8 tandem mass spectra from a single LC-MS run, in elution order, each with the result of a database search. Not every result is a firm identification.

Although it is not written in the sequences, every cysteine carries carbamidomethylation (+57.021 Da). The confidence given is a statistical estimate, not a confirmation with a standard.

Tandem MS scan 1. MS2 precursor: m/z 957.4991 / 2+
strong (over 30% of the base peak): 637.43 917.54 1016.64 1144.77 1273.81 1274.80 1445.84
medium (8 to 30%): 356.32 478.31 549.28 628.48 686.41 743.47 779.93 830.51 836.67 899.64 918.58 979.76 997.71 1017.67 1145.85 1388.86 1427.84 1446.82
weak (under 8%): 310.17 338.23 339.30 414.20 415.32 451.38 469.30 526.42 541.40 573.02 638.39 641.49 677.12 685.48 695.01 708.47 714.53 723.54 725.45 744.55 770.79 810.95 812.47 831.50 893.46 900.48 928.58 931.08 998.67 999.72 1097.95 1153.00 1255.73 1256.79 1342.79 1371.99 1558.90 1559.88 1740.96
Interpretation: ELLIGN[Deamidated]EKVSSGHATTTR (prob. 99%)
Assignments: 338.23 = b3-H2O; 356.32 = b3; 451.38 = b4-H2O; 469.30 = b4; 478.31 = y4; 526.42 = b5; 549.28 = y5; 573.02 = y11++; 628.48 = y12-H2O++; 637.43 = y12++; 641.49 = b6; 686.41 = y6; 695.01 = y13++; 714.53 = y14-H2O++; 723.54 = y14++; 725.45 = y7-H2O; 743.47 = y7; 744.55 = y7 isotope; 779.93 = y15++; 812.47 = y8-H2O; 830.51 = y8; 831.50 = y8 isotope; 836.67 = y16++; 917.54 = y9; 918.58 = y9 isotope; 979.76 = b9-H2O; 997.71 = b9; 1016.64 = y10; 1017.67 = y10 isotope; 1144.77 = y11; 1145.85 = y11 isotope; 1255.73 = y12-H2O; 1273.81 = y12; 1274.80 = y12 isotope; 1388.86 = y13; 1427.84 = y14-H2O; 1445.84 = y14; 1446.82 = y14 isotope; 1558.90 = y15; 1559.88 = y15 isotope

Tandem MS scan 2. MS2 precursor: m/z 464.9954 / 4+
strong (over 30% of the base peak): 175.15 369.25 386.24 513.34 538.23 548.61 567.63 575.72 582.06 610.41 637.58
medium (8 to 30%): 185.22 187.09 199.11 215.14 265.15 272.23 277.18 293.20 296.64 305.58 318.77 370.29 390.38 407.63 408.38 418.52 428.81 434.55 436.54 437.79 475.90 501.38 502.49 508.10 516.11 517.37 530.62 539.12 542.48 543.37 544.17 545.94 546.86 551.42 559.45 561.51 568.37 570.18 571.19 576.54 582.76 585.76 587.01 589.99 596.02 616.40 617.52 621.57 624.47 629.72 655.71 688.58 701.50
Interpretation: unassigned

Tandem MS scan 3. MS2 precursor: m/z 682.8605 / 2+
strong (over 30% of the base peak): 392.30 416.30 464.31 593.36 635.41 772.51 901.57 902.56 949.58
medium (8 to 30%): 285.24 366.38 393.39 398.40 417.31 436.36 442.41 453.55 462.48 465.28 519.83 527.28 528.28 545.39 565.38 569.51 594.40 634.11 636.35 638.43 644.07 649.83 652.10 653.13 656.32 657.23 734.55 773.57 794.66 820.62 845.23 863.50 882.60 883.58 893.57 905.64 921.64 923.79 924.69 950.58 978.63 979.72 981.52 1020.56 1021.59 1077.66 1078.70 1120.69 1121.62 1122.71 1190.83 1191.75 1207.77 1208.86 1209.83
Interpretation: VKVDEVGAEALGR with a sodium ion in place of a proton (+21.982 Da) (unlocalised) (prob. 90%)
Assignments: 398.40 = y4-H2O; 416.30 = y4; 417.31 = y4 isotope; 436.36 = a4; 464.31 = b4; 465.28 = b4 isotope; 519.83 = y10++; 545.39 = y5; 565.38 = a5; 569.51 = y11++; 593.36 = b5; 594.40 = b5 isotope; 772.51 = y8; 773.57 = y8 isotope; 820.62 = b8; 883.58 = y9-H2O; 901.57 = y9; 902.56 = y9 isotope; 949.58 = b9; 950.58 = b9 isotope; 1020.56 = b10; 1190.83 = b12; 1191.75 = b12 isotope

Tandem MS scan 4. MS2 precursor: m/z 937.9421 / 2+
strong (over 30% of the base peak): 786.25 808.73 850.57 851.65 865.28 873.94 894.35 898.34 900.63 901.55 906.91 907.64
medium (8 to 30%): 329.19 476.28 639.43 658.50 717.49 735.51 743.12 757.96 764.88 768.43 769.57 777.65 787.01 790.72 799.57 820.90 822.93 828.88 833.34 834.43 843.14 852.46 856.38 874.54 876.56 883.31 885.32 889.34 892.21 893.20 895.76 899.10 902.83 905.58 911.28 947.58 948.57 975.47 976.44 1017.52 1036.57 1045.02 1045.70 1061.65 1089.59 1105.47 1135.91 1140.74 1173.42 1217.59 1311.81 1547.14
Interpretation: SQIFSTASDNQPTVTIK with a calcium ion in place of two protons (+37.947 Da) (unlocalised) (prob. 40%)
Assignments: 329.19 = b3; 476.28 = b4; 658.50 = y6; 717.49 = b7-H2O; 735.51 = b7; 768.43 = y7-H2O; 769.57 = y7-NH3; 786.25 = y7; 894.35 = y16++; 900.63 = y8; 975.47 = b9; 976.44 = b9 isotope; 1036.57 = y9-NH3; 1089.59 = b10; 1140.74 = y10; 1217.59 = b11

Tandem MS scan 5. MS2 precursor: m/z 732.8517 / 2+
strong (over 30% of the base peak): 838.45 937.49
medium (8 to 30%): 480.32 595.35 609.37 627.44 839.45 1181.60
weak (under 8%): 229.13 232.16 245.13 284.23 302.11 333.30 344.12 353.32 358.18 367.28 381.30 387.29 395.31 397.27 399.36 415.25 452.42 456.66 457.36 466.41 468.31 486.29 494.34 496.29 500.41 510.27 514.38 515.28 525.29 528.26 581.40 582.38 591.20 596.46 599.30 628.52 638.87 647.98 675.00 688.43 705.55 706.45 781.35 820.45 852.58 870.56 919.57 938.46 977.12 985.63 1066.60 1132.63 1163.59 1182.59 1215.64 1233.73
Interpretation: GLIDEVN[Deamidated]QDFTGR (prob. 75%); or GLIDEVNQ[Deamidated]DFTGR (prob. 20%)
Assignments, assuming the first: 333.30 = y3; 381.30 = b4-H2O; 399.36 = b4; 480.32 = y4; 500.41 = a5; 510.27 = b5-H2O; 528.26 = b5; 582.38 = y10-H2O++; 595.35 = y5; 596.46 = y5 isotope; 609.37 = b6-H2O; 627.44 = b6; 628.52 = b6 isotope; 647.98 = y11++; 706.45 = y6-NH3; 820.45 = y7-H2O; 838.45 = y7; 839.45 = y7 isotope; 852.58 = b8-H2O; 870.56 = b8; 919.57 = y8-H2O; 937.49 = y8; 938.46 = y8 isotope; 985.63 = b9; 1066.60 = y9; 1132.63 = b10; 1181.60 = y10; 1182.59 = y10 isotope; 1215.64 = b11-H2O; 1233.73 = b11

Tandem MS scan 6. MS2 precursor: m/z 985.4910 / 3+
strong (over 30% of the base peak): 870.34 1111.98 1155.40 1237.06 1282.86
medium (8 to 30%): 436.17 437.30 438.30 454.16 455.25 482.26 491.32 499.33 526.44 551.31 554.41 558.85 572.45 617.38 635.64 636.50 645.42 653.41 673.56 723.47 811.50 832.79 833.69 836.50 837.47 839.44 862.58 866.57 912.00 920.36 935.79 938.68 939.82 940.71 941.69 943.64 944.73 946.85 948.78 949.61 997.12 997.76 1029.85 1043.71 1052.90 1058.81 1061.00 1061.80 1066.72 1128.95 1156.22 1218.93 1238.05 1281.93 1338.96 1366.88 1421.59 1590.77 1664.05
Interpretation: YGGGFYSTQDTINAIEGLTEYSLLGRK with an M+1 precursor (prob. 98%)
Assignments: 482.26 = b5; 617.38 = a6; 645.42 = b6; 673.56 = y6; 832.79 = y15++; 836.50 = y7; 935.79 = b18-H2O++; 939.82 = y17++; 997.12 = y18++; 1066.72 = y9; 1111.98 = y20++; 1155.40 = y21++; 1237.06 = y22++ or y11; 1338.96 = y24++; 1664.05 = y15

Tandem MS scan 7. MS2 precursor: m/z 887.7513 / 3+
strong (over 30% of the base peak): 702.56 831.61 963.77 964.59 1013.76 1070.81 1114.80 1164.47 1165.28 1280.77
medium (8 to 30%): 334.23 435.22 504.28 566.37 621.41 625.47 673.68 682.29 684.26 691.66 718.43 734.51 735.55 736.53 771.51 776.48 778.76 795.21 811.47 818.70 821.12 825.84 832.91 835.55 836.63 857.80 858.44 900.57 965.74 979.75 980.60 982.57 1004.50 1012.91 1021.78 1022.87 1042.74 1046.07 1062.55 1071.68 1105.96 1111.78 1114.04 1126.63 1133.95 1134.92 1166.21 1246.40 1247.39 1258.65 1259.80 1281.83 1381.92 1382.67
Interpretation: GIYTSDVFDLFPGTYQTLEM[Oxidation]TPK and a sodium ion in place of a proton (+21.982 Da), position not fixed by the fragments (prob. 85%)
Assignments: 334.23 = b3; 435.22 = b4; 504.28 = b5-H2O; 621.41 = y5; 691.66 = y12++; 734.51 = y6; 736.53 = b7; 835.55 = y7; 836.63 = y7 isotope; 963.77 = y16++ or y8; 1070.81 = y18++; 1114.04 = y19++; 1126.63 = y9; 1164.47 = y20++; 1246.40 = y21++; 1280.77 = b11; 1281.83 = b11 isotope; 1381.92 = y12

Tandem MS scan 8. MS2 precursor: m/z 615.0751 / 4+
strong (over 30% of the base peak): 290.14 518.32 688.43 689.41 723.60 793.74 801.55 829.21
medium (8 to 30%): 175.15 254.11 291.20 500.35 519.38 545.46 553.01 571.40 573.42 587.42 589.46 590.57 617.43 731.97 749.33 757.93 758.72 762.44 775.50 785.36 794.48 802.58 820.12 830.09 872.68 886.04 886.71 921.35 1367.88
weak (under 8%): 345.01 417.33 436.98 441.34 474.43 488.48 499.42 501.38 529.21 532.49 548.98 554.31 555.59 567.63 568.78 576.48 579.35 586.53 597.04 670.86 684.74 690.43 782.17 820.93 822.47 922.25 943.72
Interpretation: RPYTVAIAAYALALLGKLEDDR with a calcium ion in place of two protons (+37.947 Da); the site is not settled (prob. 90%)
Assignments: 175.15 = y1; 254.11 = b2; 290.14 = y2; 417.33 = b3; 436.98 = b8++; 500.35 = b4-H2O; 518.32 = b4; 519.38 = b4 isotope; 548.98 = y9++; 553.01 = y15+++; 589.46 = b11++; 617.43 = b5; 688.43 = b6; 689.41 = b6 isotope; 723.60 = b20+++; 757.93 = y13++; 793.74 = y14++; 794.48 = b15++; 801.55 = b7; 820.12 = y15-H2O++; 829.21 = y15++; 872.68 = b8; 921.35 = y17++

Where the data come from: Organism: Ovis aries. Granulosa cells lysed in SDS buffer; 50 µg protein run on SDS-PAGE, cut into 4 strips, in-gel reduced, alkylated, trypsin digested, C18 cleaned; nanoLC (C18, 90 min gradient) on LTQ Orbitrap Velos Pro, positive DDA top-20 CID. The proteins had been digested by trypsin. Source instrument: LTQ Orbitrap Velos. The fragment scans are low resolution (about ±0.5 m/z).